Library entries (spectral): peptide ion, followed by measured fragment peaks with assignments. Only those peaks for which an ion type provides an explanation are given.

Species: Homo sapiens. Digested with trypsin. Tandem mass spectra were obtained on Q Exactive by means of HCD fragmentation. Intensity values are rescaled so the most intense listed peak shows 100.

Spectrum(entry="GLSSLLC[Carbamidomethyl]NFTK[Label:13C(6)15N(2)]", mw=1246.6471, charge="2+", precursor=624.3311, mass=[120.081, 133.043, 137.116, 143.118, 147.076, 155.127, 157.060, 171.112, 173.128, 175.071, 201.123, 240.133, 256.174, 258.143, 270.144, 274.121, 275.080, 288.155, 327.165, 388.162, 403.241, 422.149, 440.249, 500.256, 517.285, 660.292, 677.314, 790.397, 903.482, 990.514, 1077.544], rel_int=[10, 4, 8, 100, 5, 11, 6, 44, 8, 6, 7, 10, 14, 8, 17, 6, 10, 6, 10, 4, 13, 6, 4, 3, 12, 5, 30, 34, 14, 9, 14], ion=["imm F", "imm C(cam)", "y1-H2O", "a2", "SS-CO internal", "y1", "SS-H2O internal", "b2", "LS-CO internal", "SS internal", "LS internal", "b3-H2O", "y2", "b3", "LSS-H2O internal", "LC[Carbamidomethyl] internal", "C[Carbamidomethyl]N internal", "LSS internal", "b4-H2O", "LC[Carbamidomethyl]N internal", "y3", "C[Carbamidomethyl]NF internal", "b5-H2O", "y4-NH3", "y4", "y5-NH3", "y5", "y6", "y7", "y8", "y9"])
Est. probability: 0.99

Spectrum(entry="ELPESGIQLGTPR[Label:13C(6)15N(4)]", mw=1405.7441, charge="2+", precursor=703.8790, mass=[101.071, 102.055, 185.127, 215.139, 225.123, 240.133, 243.134, 258.143, 282.179, 314.133, 371.155, 440.248, 484.240, 553.331, 573.810, 582.814, 612.295, 681.390, 794.467, 851.495, 938.526, 1067.569, 1164.620], rel_int=[34, 15, 18, 59, 9, 35, 10, 23, 25, 20, 13, 37, 10, 27, 22, 46, 11, 46, 11, 33, 100, 37, 45], ion=["imm Q", "a1", "y1", "a2", "b2-H2O", "SGI-H2O internal", "b2", "SGI internal", "y2", "PES internal", "PESG internal", "y4", "PESGI internal", "y5", "y11-H2O^2+", "y11^2+", "PESGIQ internal", "y6", "y7", "y8", "y9", "y10", "y11"])
Est. probability: 0.99

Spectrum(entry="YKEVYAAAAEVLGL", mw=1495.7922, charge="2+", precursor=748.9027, mass=[102.055, 132.102, 136.076, 171.113, 189.123, 272.124, 292.165, 300.155, 302.205, 343.162, 371.192, 413.209, 754.371, 825.422, 896.445, 967.480, 1096.525, 1195.598], rel_int=[37, 39, 100, 44, 66, 11, 12, 13, 30, 7, 9, 8, 20, 20, 25, 22, 49, 12], ion=["imm E", "y1", "imm Y", "y2-H2O", "y2", "AAE internal", "b2", "AEV internal", "y3", "AAAE internal", "AAEV internal", "b7^2+", "b6", "b7", "b8", "b9", "b10", "b11"])
Est. probability: 0.99